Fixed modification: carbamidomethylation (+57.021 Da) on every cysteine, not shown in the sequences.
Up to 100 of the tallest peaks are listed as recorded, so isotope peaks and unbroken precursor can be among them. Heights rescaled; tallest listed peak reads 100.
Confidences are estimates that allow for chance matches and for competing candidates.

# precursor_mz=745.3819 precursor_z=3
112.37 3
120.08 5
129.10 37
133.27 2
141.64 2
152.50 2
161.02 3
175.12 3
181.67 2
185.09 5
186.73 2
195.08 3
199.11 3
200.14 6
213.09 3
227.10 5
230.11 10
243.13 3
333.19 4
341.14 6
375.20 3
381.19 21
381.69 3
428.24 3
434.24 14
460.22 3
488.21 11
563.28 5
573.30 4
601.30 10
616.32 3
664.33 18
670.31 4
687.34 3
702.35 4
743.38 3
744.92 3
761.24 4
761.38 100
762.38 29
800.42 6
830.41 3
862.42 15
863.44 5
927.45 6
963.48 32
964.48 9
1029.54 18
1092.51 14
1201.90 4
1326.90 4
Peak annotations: 120.08 is F immonium, 175.12 is y1, 199.11 is internal TP, 200.14 is b2, 227.10 is internal PE, 230.11 is internal TQ, 243.13 is internal IE, 333.19 is y3, 341.14 is internal PEN, 375.20 is internal NFI, 381.19 is y7++, 381.69 is y7++ isotope, 434.24 is y4, 488.21 is internal PENF, 563.28 is y5, 601.30 is internal PENFI, 664.33 is y6, 670.31 is b6-NH3, 687.34 is b6, 743.38 is y7-H2O, 761.38 is y7, 762.38 is y7 isotope, 800.42 is b7, 862.42 is y8, 963.48 is y9, 964.48 is y9 isotope, 1029.54 is b9, 1092.51 is y10
Top hit: AKPENFITQIETTPTETASR
Estimated probability: 98%
Calculated mass: 2233.1226 Da | Matched intensity: 77% | Backbone bonds with an ion: 13 of 19 | Source protein: Kinetochore-associated protein NSL1 homolog (NSL1, Q96IY1) | Position in protein: 230-249 | Species: Homo sapiens | Order not shown by the fragments: A1-K2, P3-F6, T8-Q9, A18-S19

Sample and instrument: The sample is from Homo sapiens. Spectra were acquired by HCD fragmentation.